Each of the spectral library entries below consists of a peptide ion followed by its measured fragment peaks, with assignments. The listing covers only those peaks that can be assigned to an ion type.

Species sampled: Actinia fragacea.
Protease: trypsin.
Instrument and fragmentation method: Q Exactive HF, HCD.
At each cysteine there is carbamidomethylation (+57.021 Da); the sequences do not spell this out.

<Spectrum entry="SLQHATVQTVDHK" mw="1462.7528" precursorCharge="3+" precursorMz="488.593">
<peaks>
  <Peak moz="101.071" rel="39.1" ann="imm Q"/>
  <Peak moz="110.072" rel="82.9" ann="imm H"/>
  <Peak moz="129.103" rel="100.0" ann="y1-H2O+"/>
  <Peak moz="130.087" rel="17.7" ann="y1-NH3+"/>
  <Peak moz="147.113" rel="30.8" ann="y1+"/>
  <Peak moz="173.129" rel="97.1" ann="a2+"/>
  <Peak moz="201.124" rel="28.3" ann="b2+"/>
  <Peak moz="209.104" rel="18.5" ann="internal HA"/>
  <Peak moz="253.093" rel="12.6" ann="internal DH"/>
  <Peak moz="266.162" rel="20.0" ann="y2-H2O+"/>
  <Peak moz="284.173" rel="35.4" ann="y2+"/>
  <Peak moz="360.197" rel="17.8" ann="b7-H2O++"/>
  <Peak moz="399.199" rel="15.1" ann="y3+"/>
  <Peak moz="466.241" rel="21.9" ann="b4+"/>
  <Peak moz="498.267" rel="12.8" ann="y4+"/>
  <Peak moz="599.315" rel="37.5" ann="y5+"/>
  <Peak moz="620.316" rel="25.3" ann="b6-H2O+"/>
  <Peak moz="638.326" rel="41.3" ann="b6+"/>
  <Peak moz="710.344" rel="21.0" ann="y6-NH3+"/>
  <Peak moz="719.382" rel="14.3" ann="b7-H2O+"/>
</peaks>
</Spectrum>
ID confidence: very strong, 99%

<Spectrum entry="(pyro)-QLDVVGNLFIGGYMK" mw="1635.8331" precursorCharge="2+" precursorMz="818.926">
<peaks>
  <Peak moz="104.053" rel="11.1" ann="imm M"/>
  <Peak moz="120.081" rel="25.3" ann="imm F"/>
  <Peak moz="129.103" rel="18.9" ann="y1-H2O+"/>
  <Peak moz="136.076" rel="15.9" ann="imm Y"/>
  <Peak moz="147.113" rel="17.8" ann="y1+"/>
  <Peak moz="197.129" rel="13.0" ann="a2+"/>
  <Peak moz="225.124" rel="15.1" ann="b2+"/>
  <Peak moz="278.114" rel="11.1" ann="internal GGY"/>
  <Peak moz="278.153" rel="23.5" ann="y2+"/>
  <Peak moz="285.157" rel="8.5" ann="internal GNL"/>
  <Peak moz="340.150" rel="50.1" ann="b3+"/>
  <Peak moz="411.224" rel="100.0" ann="a4+"/>
  <Peak moz="439.219" rel="85.2" ann="b4+"/>
  <Peak moz="498.238" rel="23.6" ann="y4+"/>
  <Peak moz="538.285" rel="16.6" ann="b5+"/>
  <Peak moz="555.259" rel="65.1" ann="y5+"/>
  <Peak moz="595.311" rel="11.0" ann="b6+"/>
  <Peak moz="668.341" rel="32.3" ann="y6+"/>
  <Peak moz="815.411" rel="42.5" ann="y7+"/>
  <Peak moz="822.431" rel="26.4" ann="b8+"/>
  <Peak moz="928.492" rel="22.6" ann="y8+"/>
  <Peak moz="1099.557" rel="81.9" ann="y10+"/>
  <Peak moz="1198.623" rel="24.8" ann="y11+"/>
  <Peak moz="1199.626" rel="28.9" ann="y11+ 13C"/>
</peaks>
</Spectrum>
ID confidence: very strong, 99%

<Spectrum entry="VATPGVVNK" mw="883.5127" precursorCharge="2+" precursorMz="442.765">
<peaks>
  <Peak moz="129.103" rel="100.0" ann="y1-H2O+"/>
  <Peak moz="130.087" rel="25.1" ann="y1-NH3+"/>
  <Peak moz="143.118" rel="43.2" ann="a2+"/>
  <Peak moz="147.113" rel="38.5" ann="y1+"/>
  <Peak moz="153.103" rel="12.9" ann="b2-H2O+"/>
  <Peak moz="155.082" rel="12.2" ann="internal PG"/>
  <Peak moz="171.113" rel="78.6" ann="b2+"/>
  <Peak moz="173.092" rel="12.8" ann="internal AT"/>
  <Peak moz="199.108" rel="11.7" ann="internal TP"/>
  <Peak moz="254.150" rel="19.9" ann="b3-H2O+"/>
  <Peak moz="261.156" rel="21.9" ann="y2+"/>
  <Peak moz="272.160" rel="11.3" ann="b3+"/>
  <Peak moz="307.187" rel="45.8" ann="y6++"/>
  <Peak moz="348.706" rel="14.3" ann="y7-H2O++"/>
  <Peak moz="353.218" rel="13.1" ann="internal PGVV"/>
  <Peak moz="360.224" rel="18.0" ann="y3+"/>
  <Peak moz="384.225" rel="13.5" ann="y8-H2O++"/>
  <Peak moz="516.314" rel="23.5" ann="y5+"/>
  <Peak moz="613.367" rel="65.6" ann="y6+"/>
  <Peak moz="714.414" rel="17.8" ann="y7+"/>
</peaks>
</Spectrum>
ID confidence: very strong, 99%

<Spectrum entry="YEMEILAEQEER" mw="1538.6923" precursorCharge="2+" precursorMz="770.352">
<peaks>
  <Peak moz="102.055" rel="4.2" ann="imm E"/>
  <Peak moz="104.053" rel="7.7" ann="imm M"/>
  <Peak moz="136.075" rel="42.6" ann="imm Y"/>
  <Peak moz="175.118" rel="13.0" ann="y1+"/>
  <Peak moz="233.094" rel="5.2" ann="internal EM-CO"/>
  <Peak moz="243.079" rel="3.2" ann="internal EM-H2O"/>
  <Peak moz="261.089" rel="30.8" ann="internal EM"/>
  <Peak moz="265.117" rel="42.7" ann="a2+"/>
  <Peak moz="293.112" rel="67.0" ann="b2+"/>
  <Peak moz="304.160" rel="9.4" ann="y2+"/>
  <Peak moz="374.173" rel="13.3" ann="internal MEI"/>
  <Peak moz="390.131" rel="7.6" ann="internal EME"/>
  <Peak moz="424.152" rel="14.5" ann="b3+"/>
  <Peak moz="433.203" rel="5.5" ann="y3+"/>
  <Peak moz="503.215" rel="4.0" ann="internal EMEI"/>
  <Peak moz="525.198" rel="6.1" ann="a4+"/>
  <Peak moz="553.194" rel="18.3" ann="b4+"/>
  <Peak moz="561.260" rel="16.7" ann="y4+"/>
  <Peak moz="638.283" rel="4.7" ann="a5+"/>
  <Peak moz="666.278" rel="4.0" ann="b5+"/>
  <Peak moz="672.292" rel="3.3" ann="y5-H2O+"/>
  <Peak moz="690.303" rel="25.0" ann="y5+"/>
  <Peak moz="761.339" rel="77.9" ann="y6+"/>
  <Peak moz="857.398" rel="4.2" ann="y7-NH3+"/>
  <Peak moz="874.423" rel="100.0" ann="y7+"/>
  <Peak moz="987.506" rel="51.8" ann="y8+"/>
  <Peak moz="1098.536" rel="4.0" ann="y9-H2O+"/>
  <Peak moz="1116.549" rel="34.9" ann="y9+"/>
  <Peak moz="1247.589" rel="47.1" ann="y10+"/>
  <Peak moz="1376.629" rel="4.3" ann="y11+"/>
</peaks>
</Spectrum>
ID confidence: very strong, 99%